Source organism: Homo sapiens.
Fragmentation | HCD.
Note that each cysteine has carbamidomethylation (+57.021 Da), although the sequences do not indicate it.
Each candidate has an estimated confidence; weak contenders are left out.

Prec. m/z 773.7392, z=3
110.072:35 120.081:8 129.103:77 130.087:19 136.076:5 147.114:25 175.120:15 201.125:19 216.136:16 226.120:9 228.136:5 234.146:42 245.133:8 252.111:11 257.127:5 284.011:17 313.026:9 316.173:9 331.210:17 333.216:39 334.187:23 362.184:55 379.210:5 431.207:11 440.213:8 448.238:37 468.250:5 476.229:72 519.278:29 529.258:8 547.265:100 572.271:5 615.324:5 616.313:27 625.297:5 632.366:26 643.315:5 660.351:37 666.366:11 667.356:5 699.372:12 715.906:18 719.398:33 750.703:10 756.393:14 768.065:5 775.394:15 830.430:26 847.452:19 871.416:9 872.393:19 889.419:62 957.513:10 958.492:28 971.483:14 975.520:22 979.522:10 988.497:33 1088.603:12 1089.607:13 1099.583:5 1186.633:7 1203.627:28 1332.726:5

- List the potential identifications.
  1. (pyro)-QLHNALNDVKDIQQSLADVSK	0.99

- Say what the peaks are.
  110.072 immonium H | 129.103 y1-H2O | 130.087 y1-NH3 | 147.114 y1 | 201.125 SL internal | 216.136 y2-H2O | 228.136 LN internal | 234.146 y2 | 252.111 HN internal | 257.127 QQ internal | 333.216 y3 | 334.187 a3 | 362.184 b3 | 448.238 y4 | 476.229 b4 | 519.278 y5 | 529.258 b5-H2O | 547.265 b5 | 616.313 b11++ | 632.366 y6 | 660.351 b6 | 666.366 y12++ | 715.906 y13++ | 719.398 y7 | 756.393 b7-H2O | 768.065 p-NH3+++ | 830.430 y15++ | 847.452 y8 | 871.416 b8-H2O | 872.393 b8-NH3 | 889.419 b8 | 957.513 y9-H2O | 958.492 y9-NH3 | 975.520 y9 | 979.522 y18++ | 988.497 b9 | 1088.603 y10 | 1089.607 y10 13C | 1203.627 y11